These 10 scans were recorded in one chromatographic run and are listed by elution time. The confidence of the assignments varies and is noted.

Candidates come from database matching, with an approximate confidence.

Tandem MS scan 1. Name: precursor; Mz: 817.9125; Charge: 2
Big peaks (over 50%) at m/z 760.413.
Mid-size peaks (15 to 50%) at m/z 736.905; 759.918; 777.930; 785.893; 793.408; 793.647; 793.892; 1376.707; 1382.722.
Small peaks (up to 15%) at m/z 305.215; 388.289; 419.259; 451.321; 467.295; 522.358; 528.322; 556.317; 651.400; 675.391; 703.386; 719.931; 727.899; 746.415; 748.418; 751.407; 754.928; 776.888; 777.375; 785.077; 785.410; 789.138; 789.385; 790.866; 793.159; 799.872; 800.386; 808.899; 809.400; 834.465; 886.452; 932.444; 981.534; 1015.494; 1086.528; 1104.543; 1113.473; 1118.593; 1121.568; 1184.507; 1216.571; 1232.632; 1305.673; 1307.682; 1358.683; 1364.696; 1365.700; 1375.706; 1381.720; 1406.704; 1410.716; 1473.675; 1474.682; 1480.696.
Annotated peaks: 305.215: tag ion, 419.259: b1+, 451.321: y1+, 522.358: y2+, 528.322: a2+, 556.317: b2+, 651.400: y3+, 675.391: a3+, 703.386: b3+, 748.418: y4-NH3+, 809.400: precursor-NH3++, 834.465: y5-H3PO4+, 886.452: b5-H3PO4+, 932.444: y5+, 981.534: y6-H3PO4+, 1015.494: b6-H3PO4+, 1086.528: b7-H3PO4+, 1113.473: b6+, 1118.593: y7-H3PO4+, 1184.507: b7+, 1216.571: y7+
Peptide matches: {"(tmtpro)-NHFS(ph)NEAK(tmtpro)": "99%"}
Calculated mass: 1633.8111 Da | Share of listed intensity explained: 24% | Precursor neutral mass: 1633.810 Da

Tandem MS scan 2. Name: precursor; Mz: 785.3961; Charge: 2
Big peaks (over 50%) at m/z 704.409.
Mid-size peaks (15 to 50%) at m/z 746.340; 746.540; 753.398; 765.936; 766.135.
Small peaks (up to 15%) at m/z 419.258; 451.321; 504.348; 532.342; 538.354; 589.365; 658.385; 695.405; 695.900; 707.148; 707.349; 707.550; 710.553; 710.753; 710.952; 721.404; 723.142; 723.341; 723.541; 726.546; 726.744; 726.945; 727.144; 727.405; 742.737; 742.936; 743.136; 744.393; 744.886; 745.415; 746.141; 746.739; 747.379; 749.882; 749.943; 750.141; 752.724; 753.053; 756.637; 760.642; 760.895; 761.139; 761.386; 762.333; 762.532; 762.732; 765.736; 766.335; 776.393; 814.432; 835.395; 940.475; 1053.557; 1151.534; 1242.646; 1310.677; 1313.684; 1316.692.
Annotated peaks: 419.258: b1+, 451.321: y1+, 504.348: a2+, 532.342: b2+, 538.354: y2+, 589.365: b3+, 658.385: b4-H3PO4+, 753.398: precursor-CH4SO++, 776.393: precursor-H2O++, 814.432: y4+, 940.475: y6-H3PO4+, 1053.557: y7-H3PO4+, 1151.534: y7+
Peptide matches: {"(tmtpro)-NIGS(ph)M(ox)ESK(tmtpro)": "90%"}
Calculated mass: 1568.7767 Da | Share of listed intensity explained: 15% | Precursor neutral mass: 1568.778 Da

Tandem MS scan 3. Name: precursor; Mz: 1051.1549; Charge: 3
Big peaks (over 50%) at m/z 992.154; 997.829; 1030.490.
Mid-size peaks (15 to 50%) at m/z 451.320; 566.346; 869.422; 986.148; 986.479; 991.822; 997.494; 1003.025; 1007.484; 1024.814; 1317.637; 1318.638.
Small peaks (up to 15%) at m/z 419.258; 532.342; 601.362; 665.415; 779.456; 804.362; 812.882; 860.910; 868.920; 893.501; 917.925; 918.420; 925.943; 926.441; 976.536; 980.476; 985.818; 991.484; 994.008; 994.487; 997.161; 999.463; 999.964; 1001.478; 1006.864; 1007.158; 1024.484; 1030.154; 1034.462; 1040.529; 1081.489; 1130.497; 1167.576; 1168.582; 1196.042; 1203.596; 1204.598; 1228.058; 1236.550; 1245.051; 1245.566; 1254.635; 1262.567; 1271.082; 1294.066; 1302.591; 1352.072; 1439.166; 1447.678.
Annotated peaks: 419.258: b1+, 451.320: y1+, 532.342: b2+, 566.346: y2+, 601.362: b3-H3PO4+, 665.415: y3+, 779.456: y4+, 868.920: b13-H3PO4++, 869.422: b13-H3PO4++ 13C, 893.501: y5+, 925.943: b14-H3PO4++, 926.441: b14-H3PO4++ 13C, 976.536: y6-CH4SO+, 1007.484: b15-H3PO4++, 1040.529: y6+, 1167.576: b8-H3PO4+, 1168.582: b8-H3PO4+ 13C, 1203.596: y7+, 1204.598: y7+ 13C, 1317.637: y8+, 1318.638: y8+ 13C
Peptide matches: {"(tmtpro)-NLS(ph)NSNNHNNNNINYM(ox)NNVDK(tmtpro)": "60%", "(tmtpro)-NLSNS(ph)NNHNNNNINYM(ox)NNVDK(tmtpro)": "35%"}
Precursor neutral mass: 3150.443 Da

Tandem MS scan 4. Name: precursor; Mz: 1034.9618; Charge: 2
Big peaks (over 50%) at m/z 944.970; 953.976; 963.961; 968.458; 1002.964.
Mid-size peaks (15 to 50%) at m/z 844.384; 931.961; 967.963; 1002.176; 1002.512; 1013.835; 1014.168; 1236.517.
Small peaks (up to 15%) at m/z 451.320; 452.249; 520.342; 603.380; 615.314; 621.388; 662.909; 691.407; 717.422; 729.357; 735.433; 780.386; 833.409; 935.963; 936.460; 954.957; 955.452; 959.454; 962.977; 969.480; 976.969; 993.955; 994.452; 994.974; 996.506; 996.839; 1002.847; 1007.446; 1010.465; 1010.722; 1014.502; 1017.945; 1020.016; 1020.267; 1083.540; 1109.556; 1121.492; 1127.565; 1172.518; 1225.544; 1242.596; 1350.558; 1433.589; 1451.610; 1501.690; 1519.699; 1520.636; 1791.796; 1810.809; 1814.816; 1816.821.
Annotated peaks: 451.320: y1+, 452.249: b1+, 520.342: y2-H3PO4+, 615.314: b2+, 621.388: y3-H3PO4+, 729.357: b3+, 735.433: y4-H3PO4+, 780.386: b4-CH4SO+, 833.409: y4+, 844.384: b4+, 1002.964: precursor-CH4SO++, 1007.446: b5+, 1121.492: b6+, 1127.565: y7-H3PO4+, 1172.518: b7-CH4SO+, 1225.544: y7+, 1236.517: b7+, 1242.596: y8-H3PO4+, 1350.558: b8+, 1433.589: b9-H2O+, 1451.610: b9+, 1519.699: y10-H3PO4+, 1520.636: b10-H3PO4+
Peptide matches: {"(tmtpro)-M(ox)YNDYNDNTS(ph)K(tmtpro)": "98%"}
Calculated mass: 2067.9106 Da | Share of listed intensity explained: 27% | Precursor neutral mass: 2067.909 Da

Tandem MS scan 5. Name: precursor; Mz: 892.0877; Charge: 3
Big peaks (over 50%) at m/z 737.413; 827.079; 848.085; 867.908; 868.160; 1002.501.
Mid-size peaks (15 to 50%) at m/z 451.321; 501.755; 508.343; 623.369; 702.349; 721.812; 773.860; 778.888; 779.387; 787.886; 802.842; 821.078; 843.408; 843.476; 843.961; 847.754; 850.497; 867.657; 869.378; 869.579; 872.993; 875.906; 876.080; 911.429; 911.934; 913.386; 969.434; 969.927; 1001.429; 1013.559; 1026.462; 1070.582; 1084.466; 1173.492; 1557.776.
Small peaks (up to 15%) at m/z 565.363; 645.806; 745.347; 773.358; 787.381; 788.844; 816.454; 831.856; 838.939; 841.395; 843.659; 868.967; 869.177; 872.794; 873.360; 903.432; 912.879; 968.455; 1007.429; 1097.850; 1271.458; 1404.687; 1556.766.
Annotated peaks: 451.321: y1+, 501.755: b6++, 508.343: y2+, 623.369: y3+, 737.413: y4+, 802.842: b11++, 850.497: y5+, 903.432: b5+, 912.879: b13++, 913.386: b13++ 13C, 969.434: b14++, 1002.501: b6+, 1013.559: y6+, 1070.582: y7+
Peptide matches: {"(tmtpro)-HSNMEVSSQGY(ph)GYINDGK(tmtpro)": "65%", "(tmtpro)-HSNMEVSS(ph)QGYGYINDGK(tmtpro)": "25%", "(tmtpro)-HSNMEVS(ph)SQGYGYINDGK(tmtpro)": "5%"}
Precursor neutral mass: 2673.241 Da

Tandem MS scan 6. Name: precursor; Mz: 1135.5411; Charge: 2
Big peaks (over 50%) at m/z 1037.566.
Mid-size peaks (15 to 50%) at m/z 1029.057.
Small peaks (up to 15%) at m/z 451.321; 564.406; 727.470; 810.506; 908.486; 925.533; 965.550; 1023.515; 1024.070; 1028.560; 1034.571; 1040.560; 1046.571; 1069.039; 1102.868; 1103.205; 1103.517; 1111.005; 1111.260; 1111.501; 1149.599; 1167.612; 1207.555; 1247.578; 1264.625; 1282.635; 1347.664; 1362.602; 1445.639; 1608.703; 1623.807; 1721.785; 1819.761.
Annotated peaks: 451.321: y1+, 564.406: y2+, 727.470: y3+, 810.506: y4-H3PO4+, 908.486: y4+, 925.533: y5-H3PO4+, 965.550: b5+, 1023.515: y5+, 1034.571: b6-H3PO4+, 1040.560: y6-H3PO4+, 1149.599: b7-H3PO4+, 1207.555: y7-H3PO4+, 1247.578: b7+, 1264.625: b8-H3PO4+, 1362.602: b8+, 1445.639: b9-H3PO4+, 1608.703: b10-H3PO4+, 1721.785: b11-H3PO4+, 1819.761: b11+
Peptide matches: {"(tmtpro)-INRYNS(ph)DDT(ph)YIK(tmtpro)": "99%"}
Calculated mass: 2269.0678 Da | Share of listed intensity explained: 26% | Precursor neutral mass: 2269.068 Da

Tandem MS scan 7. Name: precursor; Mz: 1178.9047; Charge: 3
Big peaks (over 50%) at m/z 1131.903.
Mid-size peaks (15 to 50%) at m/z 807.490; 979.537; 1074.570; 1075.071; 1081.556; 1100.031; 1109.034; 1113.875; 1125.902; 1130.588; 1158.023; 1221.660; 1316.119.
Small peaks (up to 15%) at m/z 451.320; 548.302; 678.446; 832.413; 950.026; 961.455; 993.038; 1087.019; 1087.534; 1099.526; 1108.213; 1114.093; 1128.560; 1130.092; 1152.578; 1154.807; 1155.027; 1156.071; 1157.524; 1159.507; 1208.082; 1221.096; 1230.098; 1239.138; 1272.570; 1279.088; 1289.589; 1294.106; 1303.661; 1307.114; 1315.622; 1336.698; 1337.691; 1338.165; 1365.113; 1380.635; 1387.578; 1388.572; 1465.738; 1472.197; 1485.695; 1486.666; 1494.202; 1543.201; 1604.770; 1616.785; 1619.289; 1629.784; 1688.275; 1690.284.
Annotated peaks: 451.320: y1+, 548.302: b2+, 678.446: y3+, 807.490: y4+, 832.413: b5-H3PO4+, 961.455: b6-H3PO4+, 979.537: y6+, 993.038: y12++, 1074.570: y13++, 1075.071: y13++ 13C, 1157.524: b14++, 1158.023: b14++ 13C, 1221.660: y8+, 1289.589: b9-H3PO4+, 1307.114: b17++, 1315.622: b18-H3PO4++, 1316.119: b18-H3PO4++ 13C, 1336.698: y9+, 1337.691: y9+ 13C, 1387.578: b9+, 1465.738: y10+, 1485.695: y20-NH3++, 1494.202: y20++
Peptide matches: {"(tmtpro)-NENTS(ph)EVNDYSK(tmtpro)EDIEGDENLK(tmtpro)": "70%", "(tmtpro)-NENT(ph)SEVNDYSK(tmtpro)EDIEGDENLK(tmtpro)": "25%"}
Precursor neutral mass: 3533.692 Da

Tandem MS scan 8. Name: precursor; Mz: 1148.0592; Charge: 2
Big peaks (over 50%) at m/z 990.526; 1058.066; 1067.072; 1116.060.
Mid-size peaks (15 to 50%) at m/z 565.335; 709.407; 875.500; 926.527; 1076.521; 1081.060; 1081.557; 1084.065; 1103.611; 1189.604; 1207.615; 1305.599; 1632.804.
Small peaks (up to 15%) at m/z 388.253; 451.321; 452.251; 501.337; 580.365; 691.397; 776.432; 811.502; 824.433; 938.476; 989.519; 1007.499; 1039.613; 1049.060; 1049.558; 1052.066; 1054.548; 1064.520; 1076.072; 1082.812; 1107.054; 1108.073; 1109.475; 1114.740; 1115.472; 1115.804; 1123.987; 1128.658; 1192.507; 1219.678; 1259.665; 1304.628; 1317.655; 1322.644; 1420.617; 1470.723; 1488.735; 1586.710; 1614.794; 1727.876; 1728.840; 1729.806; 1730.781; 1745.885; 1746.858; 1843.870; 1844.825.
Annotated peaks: 451.321: y1+, 452.251: b1+, 501.337: b2-CH4SO+, 565.335: b2+, 580.365: y2+, 691.397: y3-H2O+, 709.407: y3+, 776.432: b4+, 811.502: b5-CH4SO+, 824.433: y4+, 875.500: b5+, 926.527: b6-CH4SO+, 938.476: y5+, 990.526: b6+, 1007.499: y6-H3PO4+, 1039.613: b7-CH4SO+, 1103.611: b7+, 1116.060: precursor-CH4SO++, 1192.507: y7+, 1207.615: y8-H3PO4+, 1259.665: b9-H3PO4+, 1305.599: y8+, 1322.644: y9-H3PO4+, 1420.617: y9+, 1488.735: b11-H3PO4+, 1586.710: b11+, 1632.804: y12-H3PO4+, 1730.781: y12+, 1745.885: y13-H3PO4+, 1843.870: y13+
Peptide matches: {"(tmtpro)-M(ox)LPNVDISS(ph)NDEEK(tmtpro)": "90%", "(tmtpro)-M(ox)LPNVDIS(ph)SNDEEK(tmtpro)": "10%"}
Calculated mass: 2294.0998 Da | Share of listed intensity explained: 46% | Precursor neutral mass: 2294.104 Da

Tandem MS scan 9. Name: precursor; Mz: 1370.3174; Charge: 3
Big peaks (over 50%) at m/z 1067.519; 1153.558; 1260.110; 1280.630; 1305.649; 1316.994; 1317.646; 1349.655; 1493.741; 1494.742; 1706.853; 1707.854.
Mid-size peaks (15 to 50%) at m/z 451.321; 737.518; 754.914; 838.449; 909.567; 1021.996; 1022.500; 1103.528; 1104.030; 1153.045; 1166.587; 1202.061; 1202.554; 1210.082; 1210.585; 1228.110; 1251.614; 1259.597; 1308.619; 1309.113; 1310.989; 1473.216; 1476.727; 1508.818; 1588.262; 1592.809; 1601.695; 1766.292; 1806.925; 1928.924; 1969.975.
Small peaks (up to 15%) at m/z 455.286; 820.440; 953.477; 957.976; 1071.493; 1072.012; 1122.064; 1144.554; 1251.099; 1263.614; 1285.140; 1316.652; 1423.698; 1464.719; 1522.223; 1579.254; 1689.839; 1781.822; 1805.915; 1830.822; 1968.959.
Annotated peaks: 451.321: y1+, 455.286: b3++, 737.518: b1+, 754.914: b9-H3PO4++, 820.440: y4-H2O+, 838.449: y4+, 909.567: b3+, 953.477: y5+, 1021.996: b13-H3PO4++, 1022.500: b13-H3PO4++ 13C, 1067.519: y6+, 1103.528: b14-H3PO4++, 1104.030: b14-H3PO4++ 13C, 1166.587: y7+, 1202.061: b15++, 1202.554: b15++ 13C, 1210.082: b16-H3PO4++, 1210.585: b16-H3PO4++ 13C, 1263.614: y8-NH3+, 1280.630: y8+, 1308.619: b17++, 1309.113: b17++ 13C, 1476.727: y10-NH3+, 1493.741: y10+, 1494.742: y10+ 13C, 1508.818: b9-H3PO4+, 1592.809: y11+, 1689.839: y12-NH3+, 1706.853: y12+, 1707.854: y12+ 13C, 1805.915: y13+, 1806.925: y13+ 13C
Peptide matches: {"(tmtpro)-K(tmtpro)GDNTSLS(ph)DM(ox)EEEYVNVNVNVNDEEEK(tmtpro)": "40%", "(tmtpro)-K(tmtpro)GDNTS(ph)LSDM(ox)EEEYVNVNVNVNDEEEK(tmtpro)": "40%", "(tmtpro)-K(tmtpro)GDNT(ph)SLSDM(ox)EEEYVNVNVNVNDEEEK(tmtpro)": "20%"}
Precursor neutral mass: 4107.930 Da

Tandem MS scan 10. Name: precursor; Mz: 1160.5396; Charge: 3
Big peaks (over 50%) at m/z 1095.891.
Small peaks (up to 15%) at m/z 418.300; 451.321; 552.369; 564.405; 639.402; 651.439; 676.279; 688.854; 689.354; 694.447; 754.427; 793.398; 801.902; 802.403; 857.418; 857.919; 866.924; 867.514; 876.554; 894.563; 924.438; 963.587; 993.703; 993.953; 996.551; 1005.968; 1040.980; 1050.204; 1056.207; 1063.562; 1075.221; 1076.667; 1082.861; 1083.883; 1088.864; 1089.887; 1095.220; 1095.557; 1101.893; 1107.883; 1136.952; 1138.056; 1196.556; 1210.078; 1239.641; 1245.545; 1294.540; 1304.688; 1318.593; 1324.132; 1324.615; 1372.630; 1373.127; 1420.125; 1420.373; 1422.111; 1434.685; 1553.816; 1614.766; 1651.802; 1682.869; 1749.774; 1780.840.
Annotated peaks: 418.300: b1+, 552.369: y2+, 639.402: y3+, 688.854: y9++, 689.354: y9++ 13C, 694.447: b3+, 754.427: y4+, 801.902: y11++, 802.403: y11++ 13C, 857.418: y12-H2O++, 857.919: y12-H2O++ 13C, 867.514: y5+, 876.554: b5-H2O+, 894.563: b5+, 963.587: b6-H3PO4+, 996.551: y6+, 1076.667: b7-H3PO4+, 1239.641: y8+
Peptide matches: {"(tmtpro)-LLYSIS(ph)LES(ph)YDEPEHNEELDSK(tmtpro)T": "55%", "(tmtpro)-LLYSIS(ph)LESY(ph)DEPEHNEELDSK(tmtpro)T": "25%", "(tmtpro)-LLYSISLES(ph)Y(ph)DEPEHNEELDSK(tmtpro)T": "5%", "none of these": "15%"}
Precursor neutral mass: 3478.597 Da

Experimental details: Sample from Plasmodium falciparum 3D7. The sample: strain: 3D7; material: schizonts; treatment: compound 2 for 2 h then washout for 15 min; extract: phosphopeptides (SMOAC TiO2 and Fe-NTA), high pH reversed-phase fraction; tmt mix: PKG-GFP control, pkg T695A and pkg T695E lines (rapamycin treated), 3 biological x 2 technical replicates; fraction: 4. Protein cleavage by trypsin. Spectra from Orbitrap Eclipse, fragmentation method CID.